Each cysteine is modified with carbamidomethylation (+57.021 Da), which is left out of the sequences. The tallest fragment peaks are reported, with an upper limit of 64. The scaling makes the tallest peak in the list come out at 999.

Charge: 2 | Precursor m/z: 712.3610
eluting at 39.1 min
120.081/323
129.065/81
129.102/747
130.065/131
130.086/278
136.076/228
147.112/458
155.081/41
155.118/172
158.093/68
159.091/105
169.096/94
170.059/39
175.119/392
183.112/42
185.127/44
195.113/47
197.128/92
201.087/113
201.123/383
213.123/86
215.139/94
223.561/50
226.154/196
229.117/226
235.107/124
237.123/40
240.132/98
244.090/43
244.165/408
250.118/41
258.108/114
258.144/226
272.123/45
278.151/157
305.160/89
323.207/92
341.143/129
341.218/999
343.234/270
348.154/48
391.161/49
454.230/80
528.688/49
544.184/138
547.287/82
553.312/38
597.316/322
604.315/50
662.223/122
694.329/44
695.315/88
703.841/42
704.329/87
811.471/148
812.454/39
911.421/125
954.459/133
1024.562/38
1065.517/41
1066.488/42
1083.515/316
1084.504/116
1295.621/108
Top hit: KPDQIEGWEPPK
Conf.: confident, 99%
Modified residues: none; Molecular formula: C65H98N16O20; Precursor error: -4.8 ppm; Intensity explained: 43%; Bonds covered: 6 of 11; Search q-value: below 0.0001; Taxon: Mus musculus
Annotated peaks:
129.10	y1-H2O
130.09	y1-NH3
147.11	y1
159.09	imm(W)
226.15	b2
244.17	y2
323.21	y3-H2O
341.14	PDQ internal
341.22	y3
454.23	PDQI internal
694.33	b6-NH3
703.84	parent-NH3++
954.46	b8
1066.49	b9-NH3
1083.52	b9
1295.62	y11

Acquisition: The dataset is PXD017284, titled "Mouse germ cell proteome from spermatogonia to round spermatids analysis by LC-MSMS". In terms of species, the sample is from Mus musculus. Recorded for this sample: material: male germ cells; time: round spermatids; fraction: fraction 1. Proteins were cut into peptides with trypsin. Note that the data were acquired on Q Exactive HF with HCD fragmentation.